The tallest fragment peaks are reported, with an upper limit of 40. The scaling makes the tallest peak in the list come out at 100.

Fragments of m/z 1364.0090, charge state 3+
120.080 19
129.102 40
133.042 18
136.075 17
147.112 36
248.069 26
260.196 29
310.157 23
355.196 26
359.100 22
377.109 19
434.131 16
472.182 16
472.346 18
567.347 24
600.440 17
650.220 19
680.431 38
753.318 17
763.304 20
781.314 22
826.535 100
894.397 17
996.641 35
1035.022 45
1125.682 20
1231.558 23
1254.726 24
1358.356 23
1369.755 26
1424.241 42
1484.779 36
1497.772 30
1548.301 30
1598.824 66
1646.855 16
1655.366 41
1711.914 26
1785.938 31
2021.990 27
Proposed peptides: {"C[Carbamidomethyl]SEGSFLLTTFPRPVTVEPMDQLDDEEGLPEKLVIK": "98%"}
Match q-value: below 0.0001
Source protein: Non-POU domain-containing octamer-binding protein (NONO, Q15233)
Residues: 208-243
Protein's organism: Homo sapiens
Precursor neutral mass: 4089.005 Da
Residues the ladder does not order: C1-S2, S5-F6, P12-E18, P19-L23, G28-L29, P30-E31, L33-V34
Fragment ions:
  147.112 y1
  260.196 y2
  472.346 y4
  600.440 y5
  826.535 y7
  996.641 y9
  1125.682 y10
  1254.726 y11
  1369.755 y12
  1484.779 y13
  1035.022 y18++
  1424.241 y25++
  1497.772 y26++
  1548.301 y27++
  1598.824 y28++
  1655.366 y29++
  1711.914 y30++
  248.069 b2
  377.109 b3
  434.131 b4
  781.314 b7
  894.397 b8
  2021.990 b18
  129.102 y1-H2O
  1646.855 y29-NH3++
  359.100 b3-H2O
  650.220 b6-H2O
  763.304 b7-H2O
  133.042 a1
  753.318 a7
  355.196 internal PEK
  472.182 internal PMDQ
  567.347 internal PEKLV
  680.431 internal PEKLVI
  120.080 Imm-F

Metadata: The specimen is from Homo sapiens. The study asks how cells balance plasma membrane budding and late endosome fusion in extracellular vesicle release, following up a CRISPRa screen that identified MARCKSL1 as a regulator of CD63 surface display. These runs are gel bands from TurboID proximity biotinylation pull-downs used to find MARCKSL1 interaction partners in human cells. The proteins had been digested by trypsin. Spectra were acquired by HCD fragmentation.